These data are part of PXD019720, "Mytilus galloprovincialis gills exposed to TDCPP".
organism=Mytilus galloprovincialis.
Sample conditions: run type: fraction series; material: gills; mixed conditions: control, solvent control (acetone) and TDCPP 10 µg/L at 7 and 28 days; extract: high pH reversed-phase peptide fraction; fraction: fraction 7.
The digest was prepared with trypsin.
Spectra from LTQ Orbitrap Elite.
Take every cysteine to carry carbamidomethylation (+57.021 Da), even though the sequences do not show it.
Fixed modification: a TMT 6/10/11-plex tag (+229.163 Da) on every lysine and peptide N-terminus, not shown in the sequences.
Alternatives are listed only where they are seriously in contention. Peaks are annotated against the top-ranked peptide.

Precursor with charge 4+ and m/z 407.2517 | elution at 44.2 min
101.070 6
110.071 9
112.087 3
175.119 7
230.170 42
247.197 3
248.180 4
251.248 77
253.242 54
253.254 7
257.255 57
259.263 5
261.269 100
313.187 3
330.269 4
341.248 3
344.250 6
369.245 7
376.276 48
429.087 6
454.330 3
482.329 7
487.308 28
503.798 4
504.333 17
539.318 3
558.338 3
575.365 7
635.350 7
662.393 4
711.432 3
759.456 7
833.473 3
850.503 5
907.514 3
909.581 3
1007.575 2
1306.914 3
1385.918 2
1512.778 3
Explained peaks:
376.28 y1
504.33 y2
575.37 y3
662.39 y4
759.46 y5
711.43 b4
487.31 y2-NH3
558.34 y3-NH3
482.33 b2-NH3
850.50 b5-NH3
101.07 imm(Q)
112.09 imm(R-NH3)
230.17 whole tag
Matches:
- RIPDRPSAQK: very strong
Elemental formula: C65[13C]8H126N20[15N]2O19 | Monoisotopic mass: 1624.9779 Da | Bond coverage: 6 of 9 | Order not fixed by the main ion series: R1-D4